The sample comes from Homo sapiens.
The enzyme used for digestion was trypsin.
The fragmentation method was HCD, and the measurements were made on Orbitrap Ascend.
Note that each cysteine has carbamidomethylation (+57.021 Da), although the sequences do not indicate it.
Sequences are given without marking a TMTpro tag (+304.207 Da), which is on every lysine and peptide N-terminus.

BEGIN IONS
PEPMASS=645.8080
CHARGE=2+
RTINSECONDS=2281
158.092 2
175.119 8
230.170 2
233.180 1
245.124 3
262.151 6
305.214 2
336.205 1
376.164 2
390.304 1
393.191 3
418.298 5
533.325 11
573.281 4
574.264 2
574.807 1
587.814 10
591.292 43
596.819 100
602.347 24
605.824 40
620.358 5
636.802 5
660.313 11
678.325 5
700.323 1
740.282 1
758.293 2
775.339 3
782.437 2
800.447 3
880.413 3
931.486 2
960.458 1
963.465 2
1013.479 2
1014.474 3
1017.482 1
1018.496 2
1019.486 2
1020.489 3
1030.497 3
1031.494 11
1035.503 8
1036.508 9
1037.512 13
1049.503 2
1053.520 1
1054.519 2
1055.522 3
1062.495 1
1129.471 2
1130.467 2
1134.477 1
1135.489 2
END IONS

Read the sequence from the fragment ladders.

The 2+ precursor ion, m/z 645.8080, has neutral mass 1289.601 Da.

With water plus a proton (19.018) as the starting point, the y ladder from the C-terminus reads:
y1 175.119: +156.101 = R
y2 262.151: +87.032 = S
y3 393.191: +131.040 = M
y5 591.292: +198.101 = a mass that would fit P + T
y6 758.293: +167.001 = S(+79.97)
What is left from the last y ion to MH+: 532.32 = a mass that would fit D + L/I, or E + V, or M + P, after taking off the terminal +304.21

b ladder (N-terminus first), start = proton (1.007):
b1 418.298: +417.291 = L/I with the terminal +304.21
b2 533.325: +115.027 = D
b3 700.323: +166.998 = S(+79.97)

Combined: LDS[Phospho][gap 198.101]MSR. These steps give only the mass of each gap. L stands for leucine or isoleucine, which have the same mass.

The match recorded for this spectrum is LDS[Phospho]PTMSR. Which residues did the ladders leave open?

PT accounts for the 198.101 gap (calc. 198.100).
Whole peptide: calculated 1289.601 Da, measured 1289.601.

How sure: near certain
What each peak is:
mz,ion
158.092,y1-17
175.119,y1
245.124,y2-17
262.151,y2
305.214,intact tag
376.164,y3-17
390.304,a1
393.191,y3
418.298,b1
533.325,b2
573.281,y5-18
574.264,y5-17
591.292,y5
596.819,prec-98(2+)
602.347,b3-98
636.802,prec-18(2+)
660.313,y6-98
700.323,b3
740.282,y6-18
758.293,y6
775.339,y7-98
800.447,b5-98
880.413,b5-18
931.486,b6-98